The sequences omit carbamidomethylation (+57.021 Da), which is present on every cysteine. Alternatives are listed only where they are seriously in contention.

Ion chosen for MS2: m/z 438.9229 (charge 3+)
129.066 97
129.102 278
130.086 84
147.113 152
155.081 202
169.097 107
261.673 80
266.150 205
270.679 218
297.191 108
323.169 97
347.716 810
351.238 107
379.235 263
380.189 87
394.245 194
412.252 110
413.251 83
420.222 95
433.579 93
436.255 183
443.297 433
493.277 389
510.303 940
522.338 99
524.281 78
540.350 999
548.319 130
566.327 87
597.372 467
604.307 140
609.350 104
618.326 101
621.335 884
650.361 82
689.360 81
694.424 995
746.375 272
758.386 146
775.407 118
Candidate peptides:
1. PPAIGGQPGPPAKK (99%)
Formula: C60H99N17O16 | Error: +1.0 ppm | Intensity explained: 78% | Cleavages seen: 10 of 13 | Protein's organism: Homo sapiens
Peak identities:
540.350: y5+
694.424: y7+
621.335: b7+
347.716: y7++
597.372: y6+
443.297: y4+
493.277: b6+
129.102: y1-H2O+
379.235: b4+
270.679: y5++
266.150: b3+
155.081: internal PG
394.245: internal PPAK
436.255: b5+
147.113: y1+
758.386: b9-NH3+
604.307: b7-NH3+
548.319: internal PGPPAK
775.407: b9+
297.191: internal PAK
169.097: internal PA
351.238: a4+
609.350: y13++
323.169: internal GPPA
420.222: internal PGPPA
130.086: y1-NH3+
524.281: internal PAIGGQ

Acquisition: The sample was prepared from Homo sapiens. The fragments were produced by HCD.